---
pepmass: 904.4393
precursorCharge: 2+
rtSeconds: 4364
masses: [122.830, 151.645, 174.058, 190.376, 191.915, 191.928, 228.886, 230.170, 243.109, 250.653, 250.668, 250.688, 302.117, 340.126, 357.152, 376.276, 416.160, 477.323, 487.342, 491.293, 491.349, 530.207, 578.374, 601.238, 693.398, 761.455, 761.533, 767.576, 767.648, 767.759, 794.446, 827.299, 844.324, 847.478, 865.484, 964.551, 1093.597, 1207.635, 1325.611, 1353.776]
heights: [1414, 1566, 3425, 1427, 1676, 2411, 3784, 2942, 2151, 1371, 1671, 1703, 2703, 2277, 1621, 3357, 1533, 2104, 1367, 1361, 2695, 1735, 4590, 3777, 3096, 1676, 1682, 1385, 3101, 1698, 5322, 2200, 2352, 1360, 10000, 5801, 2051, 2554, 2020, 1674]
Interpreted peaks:
b1 174.058
intact tag 230.170
QN internal 243.109
b2 302.117
QNN internal 357.152
y1 376.276
b3 416.160
y2 477.323
b4 530.207
y3 578.374
b5 601.238
y4 693.398
y5 794.446
b7-NH3 827.299
b7 844.324
y6-H2O 847.478
y6 865.484
y7 964.551
y8 1093.597
y9 1207.635
Proposed peptides:
- (+42.01)-MQNNANEVATDTTK(+229.16): 99%
Modifications: acetylation on the N-terminus and a TMT 6/10/11-plex tag on K14; Elemental formula: C70[13C]4H123N20[15N]O29S; Monoisotopic mass: 1806.8621 Da; Precursor error: +1.1 ppm; Intensity explained: 63%; Backbone bonds with an ion: 13 of 13; Source protein: ABC transporter permease (BWR10_07805, A0A0J6WUH4); Protein positions: 1-14

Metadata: Derived from Lacticaseibacillus rhamnosus. Sample conditions: strain: BS-Pro-8 (KCTC 15876BP); material: bacterial vesicles (extracellular vesicles and cell-derived vesicles, pooled); method: TMT 6-plex, nano-LC C18, Orbitrap Exploris 480; tmt channels: extracellular vesicles and cell-derived vesicles. The peptides result from digestion with trypsin. Peptide fragmentation: HCD.